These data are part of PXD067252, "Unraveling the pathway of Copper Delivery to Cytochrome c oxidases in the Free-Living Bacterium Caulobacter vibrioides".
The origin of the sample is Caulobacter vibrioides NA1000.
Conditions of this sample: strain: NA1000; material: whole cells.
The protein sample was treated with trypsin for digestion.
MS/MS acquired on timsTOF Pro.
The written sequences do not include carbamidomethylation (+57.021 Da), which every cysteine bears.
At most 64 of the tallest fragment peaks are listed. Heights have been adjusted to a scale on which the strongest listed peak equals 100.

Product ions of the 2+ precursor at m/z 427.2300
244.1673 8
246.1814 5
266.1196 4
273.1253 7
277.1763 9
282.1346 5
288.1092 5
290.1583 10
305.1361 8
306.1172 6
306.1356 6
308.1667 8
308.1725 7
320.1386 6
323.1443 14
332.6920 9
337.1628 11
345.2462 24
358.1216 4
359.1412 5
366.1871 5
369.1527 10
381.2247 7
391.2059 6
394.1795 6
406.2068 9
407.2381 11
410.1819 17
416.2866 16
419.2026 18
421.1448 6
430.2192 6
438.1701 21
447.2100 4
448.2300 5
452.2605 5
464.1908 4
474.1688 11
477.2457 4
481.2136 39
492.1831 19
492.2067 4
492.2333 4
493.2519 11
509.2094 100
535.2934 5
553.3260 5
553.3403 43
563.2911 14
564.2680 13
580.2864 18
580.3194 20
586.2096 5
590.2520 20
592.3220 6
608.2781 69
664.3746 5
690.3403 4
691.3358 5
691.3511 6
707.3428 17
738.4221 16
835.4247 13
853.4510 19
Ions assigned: [(509.2094, "b5"), (608.2781, "b6"), (553.3403, "y5"), (481.2136, "a5"), (345.2462, "y3"), (438.1701, "b4"), (853.4510, "prec"), (492.1831, "b5-NH3"), (707.3428, "b7"), (738.4221, "y7"), (416.2866, "y4"), (323.1443, "int(GQH)"), (337.1628, "int(QHA)"), (407.2381, "int(HAVV)"), (277.1763, "y5²⁺"), (332.6920, "y6-NH3²⁺"), (308.1725, "int(HAV)"), (421.1448, "b4-NH3"), (394.1795, "int(GQHA)"), (246.1814, "y2"), (664.3746, "y6-NH3")]
Proposed peptides:
#1 DGQHAVVK | near certain
Formula: C36H60N12O12
Protein match: TonB-dependent receptor (CCNA_03249, A0A0H3CBW4)
Residues: 323-330
Species: Caulobacter vibrioides
Precursor neutral mass: 852.445 Da